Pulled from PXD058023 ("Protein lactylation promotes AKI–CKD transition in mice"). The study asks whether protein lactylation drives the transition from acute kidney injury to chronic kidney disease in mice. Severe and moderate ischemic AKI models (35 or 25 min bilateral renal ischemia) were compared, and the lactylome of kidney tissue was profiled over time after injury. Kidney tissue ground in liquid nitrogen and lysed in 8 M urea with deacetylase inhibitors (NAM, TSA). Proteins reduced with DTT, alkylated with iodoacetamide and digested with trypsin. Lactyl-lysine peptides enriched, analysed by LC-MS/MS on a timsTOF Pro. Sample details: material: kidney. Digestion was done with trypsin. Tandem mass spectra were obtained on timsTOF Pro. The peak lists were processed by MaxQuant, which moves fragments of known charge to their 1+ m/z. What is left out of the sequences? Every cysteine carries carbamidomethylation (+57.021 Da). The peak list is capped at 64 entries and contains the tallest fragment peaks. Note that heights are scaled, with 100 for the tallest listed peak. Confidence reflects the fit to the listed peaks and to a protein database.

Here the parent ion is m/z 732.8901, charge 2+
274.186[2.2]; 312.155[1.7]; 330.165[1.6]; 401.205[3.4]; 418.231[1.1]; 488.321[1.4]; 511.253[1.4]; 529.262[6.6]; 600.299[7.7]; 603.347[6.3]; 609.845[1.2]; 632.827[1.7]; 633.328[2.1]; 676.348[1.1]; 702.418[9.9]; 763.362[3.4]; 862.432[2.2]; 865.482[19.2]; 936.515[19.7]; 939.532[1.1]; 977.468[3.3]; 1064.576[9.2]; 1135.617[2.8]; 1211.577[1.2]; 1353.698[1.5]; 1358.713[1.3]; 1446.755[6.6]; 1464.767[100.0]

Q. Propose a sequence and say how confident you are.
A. LSEAQAYVDK[hydroxyisobutyryl]VR
Estimated confidence: fairly confident, 90%

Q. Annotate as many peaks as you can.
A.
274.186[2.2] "y(2)"; 312.155[1.7] "b(3)-H2O"; 330.165[1.6] "b(3)"; 401.205[3.4] "b(4)"; 418.231[1.1] "n/a"; 488.321[1.4] "y(3)"; 511.253[1.4] "b(5)-H2O"; 529.262[6.6] "b(5)"; 600.299[7.7] "b(6)"; 603.347[6.3] "y(4)"; 609.845[1.2] "n/a"; 632.827[1.7] "y(10)^2"; 633.328[2.1] "y(10)^2 13C"; 676.348[1.1] "y(11)^2"; 702.418[9.9] "y(5)"; 763.362[3.4] "b(7)"; 862.432[2.2] "b(8)"; 865.482[19.2] "y(6)"; 936.515[19.7] "y(7)"; 939.532[1.1] "n/a"; 977.468[3.3] "b(9)"; 1064.576[9.2] "y(8)"; 1135.617[2.8] "y(9)"; 1211.577[1.2] "n/a"; 1353.698[1.5] "n/a"; 1358.713[1.3] "n/a"; 1446.755[6.6] "n/a"; 1464.767[100.0] "precursor"

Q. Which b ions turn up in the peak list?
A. b3, b4, b5, b6, b7, b8 and b9.

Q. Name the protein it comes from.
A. Interferon-induced protein with tetratricopeptide repeats 3 (Ifit3, Q64345), residues 110 to 121; number of other genes with the same peptide: 1.

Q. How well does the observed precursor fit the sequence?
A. m/z (calc) = 732.8883; error = +2.5 ppm.

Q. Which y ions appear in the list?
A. y2, y3, y4, y5, y6, y7, y8, y9, y10 and y11.